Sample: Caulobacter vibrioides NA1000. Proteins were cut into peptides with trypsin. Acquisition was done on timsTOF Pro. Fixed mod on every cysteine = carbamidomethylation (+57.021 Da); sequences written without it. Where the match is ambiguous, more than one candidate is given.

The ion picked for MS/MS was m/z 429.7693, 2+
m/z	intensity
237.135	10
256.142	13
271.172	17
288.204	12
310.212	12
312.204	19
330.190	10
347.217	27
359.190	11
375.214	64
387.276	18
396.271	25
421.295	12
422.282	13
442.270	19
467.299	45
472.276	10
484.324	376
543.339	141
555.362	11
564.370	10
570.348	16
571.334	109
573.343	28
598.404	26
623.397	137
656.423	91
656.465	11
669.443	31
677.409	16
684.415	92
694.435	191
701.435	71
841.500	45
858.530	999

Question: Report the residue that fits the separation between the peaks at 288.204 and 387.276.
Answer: The gap comes to 99.072. The residue that fits is valine (V), residue mass 99.068.

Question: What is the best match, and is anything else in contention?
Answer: FARPVLR (95%)

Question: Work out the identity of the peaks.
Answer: y2 288.204 | y3 387.276 | y4 484.324 | b3 375.214 | b4 472.276 | b5 571.334 | b6 684.415 | y2-NH3 271.172 | y4-NH3 467.299 | y5-NH3 623.397 | y5-NH3^2+ 312.204 | y6-NH3 694.435 | a3 347.217 | a5 543.339 | a6 656.423 | p 858.530 | internal PVL 310.212

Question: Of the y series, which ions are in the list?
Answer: y2, y3 and y4.